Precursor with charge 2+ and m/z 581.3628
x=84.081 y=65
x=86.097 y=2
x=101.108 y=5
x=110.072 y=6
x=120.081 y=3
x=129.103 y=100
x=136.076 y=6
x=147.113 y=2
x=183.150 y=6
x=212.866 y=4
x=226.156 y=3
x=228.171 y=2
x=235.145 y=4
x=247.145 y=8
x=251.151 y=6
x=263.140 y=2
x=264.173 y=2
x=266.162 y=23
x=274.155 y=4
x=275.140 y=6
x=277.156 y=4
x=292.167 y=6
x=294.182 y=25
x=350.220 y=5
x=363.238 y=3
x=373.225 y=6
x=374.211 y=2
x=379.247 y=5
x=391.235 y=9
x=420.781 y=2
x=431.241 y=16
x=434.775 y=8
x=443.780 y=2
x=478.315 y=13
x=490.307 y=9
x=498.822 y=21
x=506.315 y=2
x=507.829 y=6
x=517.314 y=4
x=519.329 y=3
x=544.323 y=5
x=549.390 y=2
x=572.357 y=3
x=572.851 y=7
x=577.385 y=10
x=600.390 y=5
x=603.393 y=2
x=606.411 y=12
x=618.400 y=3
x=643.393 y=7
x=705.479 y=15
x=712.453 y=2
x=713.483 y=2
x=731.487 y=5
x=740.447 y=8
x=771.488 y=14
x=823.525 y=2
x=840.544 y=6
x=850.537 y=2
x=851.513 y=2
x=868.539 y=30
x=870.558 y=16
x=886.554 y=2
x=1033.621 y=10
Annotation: 294.182 [y(2) +KF]; 431.241 [y(3) +H]; 544.323 [y(4) +L]; 643.393 [y(5) +V]; 771.488 [y(6) +K]; 870.558 [y(7) +V]; 1033.621 [y(8) +Y]; 517.314 [y(8)^2]; 292.167 [b(2) +KY]; 391.235 [b(3) +V]; 519.329 [b(4) +K]; 618.400 [b(5) +V]; 731.487 [b(6) +L]; 868.539 [b(7) +H]; 434.775 [b(7)^2]; 498.822 [b(8)^2 +K]; 277.156 [y(2)-NH3]; 274.155 [b(2)-H2O]; 275.140 [b(2)-NH3]; 373.225 [b(3)-H2O]; 374.211 [b(3)-NH3]; 600.390 [b(5)-H2O]; 850.537 [b(7)-H2O]; 851.513 [b(7)-NH3]; 490.307 [b(8)-NH3^2]; 101.108 [a(1)]; 264.173 [a(2)]; 363.238 [a(3)]; 840.544 [a(7)]; 572.357 [parent-H2O^2]; 572.851 [parent-NH3^2]; 228.171 [int. VK]; 235.145 [int. YV-CO]; 251.151 [int. LH]; 263.140 [int. YV]; 266.162 [int. HK]; 350.220 [int. VLH]; 379.247 [int. LHK]; 478.315 [int. KVLH]; 84.081 [K-NH3 immonium]; 86.097 [L/I immonium]; 110.072 [H immonium]; 120.081 [F immonium]; 136.076 [Y immonium]
Putative IDs: {"KYVKVLHKF": "50%", "KYVKVIHKF": "50%"}
Measured neutral mass: 1160.711 Da

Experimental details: The biological source of the sample is Homo sapiens. Sample details: extract: MHC class I immunoprecipitated peptides. Enzyme field: none; sample not digested. Measured on orbitrap.